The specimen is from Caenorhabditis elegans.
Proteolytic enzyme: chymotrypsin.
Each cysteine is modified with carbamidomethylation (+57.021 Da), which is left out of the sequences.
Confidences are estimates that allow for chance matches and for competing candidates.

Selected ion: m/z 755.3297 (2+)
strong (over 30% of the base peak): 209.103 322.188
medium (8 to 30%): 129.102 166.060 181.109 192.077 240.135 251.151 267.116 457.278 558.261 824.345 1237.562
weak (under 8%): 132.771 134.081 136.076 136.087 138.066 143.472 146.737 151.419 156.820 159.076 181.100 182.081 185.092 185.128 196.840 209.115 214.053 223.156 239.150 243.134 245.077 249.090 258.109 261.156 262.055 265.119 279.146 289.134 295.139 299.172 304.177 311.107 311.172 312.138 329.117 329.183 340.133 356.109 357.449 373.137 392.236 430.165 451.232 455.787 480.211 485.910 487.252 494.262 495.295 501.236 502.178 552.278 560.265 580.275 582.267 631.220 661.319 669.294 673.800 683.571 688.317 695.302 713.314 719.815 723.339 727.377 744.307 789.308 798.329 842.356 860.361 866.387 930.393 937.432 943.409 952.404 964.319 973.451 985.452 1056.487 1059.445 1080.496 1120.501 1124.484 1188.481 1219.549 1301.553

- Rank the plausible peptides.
  AHLEEDEQKTM[Oxidation]Y (0.99)

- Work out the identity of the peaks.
  b2 (209.103), b3 (322.188), a2 (181.109), y4 (558.261), b7 (824.345), y10-CH4SO (1237.562), int HL (251.151), y2-CH4SO (265.119), int TM[Oxidation] (249.090), y2 (329.117), int HL-CO (223.156), b6 (695.302), b4 (451.232), b8 (952.404), b9 (1080.496), b3-H2O (304.177), y10 (1301.553), y4-CH4SO (494.262), int ED (245.077), y3 (430.165), b5 (580.275), y9 (1188.481), int LE (243.134), int EDEQ (502.178), imm. Y (136.076), int EQ (258.109), y1 (182.081), int DEQ (373.137), y8 (1059.445), y7 (930.393), y6-NH3 (798.329), a5 (552.278), y11^2+ (719.815), y5-NH3 (669.294), y9-CH4SO (1124.484), b10-H2O^2+ (582.267), int EQKT (487.252), y7-CH4SO (866.387), y2-H2O (311.107)

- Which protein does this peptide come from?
  cAMP-dependent protein kinase regulatory subunit (kin-2, P30625), residues 124 to 135.

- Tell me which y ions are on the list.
  y1, y2, y3, y4, y7, y8, y9, y10 and y11.

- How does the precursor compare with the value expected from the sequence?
  The error is -0.3 ppm, given a calculated m/z of 755.3299.

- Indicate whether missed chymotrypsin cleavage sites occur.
  1; cleavage was missed after L3.